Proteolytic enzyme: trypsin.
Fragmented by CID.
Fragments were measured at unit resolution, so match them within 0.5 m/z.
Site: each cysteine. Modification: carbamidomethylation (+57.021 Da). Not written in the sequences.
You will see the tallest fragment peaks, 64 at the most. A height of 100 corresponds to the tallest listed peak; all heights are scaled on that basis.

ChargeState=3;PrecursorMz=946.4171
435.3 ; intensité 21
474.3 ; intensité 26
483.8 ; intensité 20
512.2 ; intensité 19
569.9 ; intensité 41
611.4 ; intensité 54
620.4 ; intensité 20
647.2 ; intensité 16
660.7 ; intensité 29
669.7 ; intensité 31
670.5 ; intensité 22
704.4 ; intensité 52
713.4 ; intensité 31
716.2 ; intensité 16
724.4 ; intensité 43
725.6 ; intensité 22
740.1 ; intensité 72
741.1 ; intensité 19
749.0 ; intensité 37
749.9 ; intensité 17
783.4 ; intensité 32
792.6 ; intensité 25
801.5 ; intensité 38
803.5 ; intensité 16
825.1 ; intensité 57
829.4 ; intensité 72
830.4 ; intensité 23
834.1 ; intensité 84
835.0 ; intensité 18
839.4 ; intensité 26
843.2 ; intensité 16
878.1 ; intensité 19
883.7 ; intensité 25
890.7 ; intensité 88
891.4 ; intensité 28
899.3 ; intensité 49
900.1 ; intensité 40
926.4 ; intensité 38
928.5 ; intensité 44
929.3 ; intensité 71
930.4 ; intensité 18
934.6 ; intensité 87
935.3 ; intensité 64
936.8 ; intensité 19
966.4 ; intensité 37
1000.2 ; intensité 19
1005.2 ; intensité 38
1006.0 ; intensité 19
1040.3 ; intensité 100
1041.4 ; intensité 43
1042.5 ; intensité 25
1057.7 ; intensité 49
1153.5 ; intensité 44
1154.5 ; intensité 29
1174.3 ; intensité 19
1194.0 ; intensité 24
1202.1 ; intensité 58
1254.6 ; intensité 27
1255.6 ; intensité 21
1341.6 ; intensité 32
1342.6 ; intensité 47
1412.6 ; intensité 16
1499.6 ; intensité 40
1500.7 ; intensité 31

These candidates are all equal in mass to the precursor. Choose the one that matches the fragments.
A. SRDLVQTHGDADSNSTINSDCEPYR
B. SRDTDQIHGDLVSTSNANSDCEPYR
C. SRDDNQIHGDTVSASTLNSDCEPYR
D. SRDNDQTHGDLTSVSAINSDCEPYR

SRDDNQIHGDTVSASTLNSDCEPYR (C).

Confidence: near certain, 99%
Peak labels:
435.3  y3
474.3  b4
483.8  b8^2
512.2  b9^2
569.9  b10^2
620.4  b11^2
669.7  b12^2
713.4  b13^2
716.2  b6
724.4  y5
749.0  b14^2
792.6  b15^2
829.4  b7
830.4  b7 M+1
834.1  b23^3 or b16-H2O^2
839.4  y6
843.2  b16^2
899.3  b17^2
926.4  y7
936.8  y17^2
966.4  b8
1000.2  b19^2
1005.2  y18^2
1040.3  y8
1041.4  y8 M+1
1057.7  b20^2
1153.5  y9
1154.5  y9 M+1
1202.1  b22^2
1254.6  y10
1255.6  y10 M+1
1341.6  y11
1412.6  y12
1499.6  y13
1500.7  y13 M+1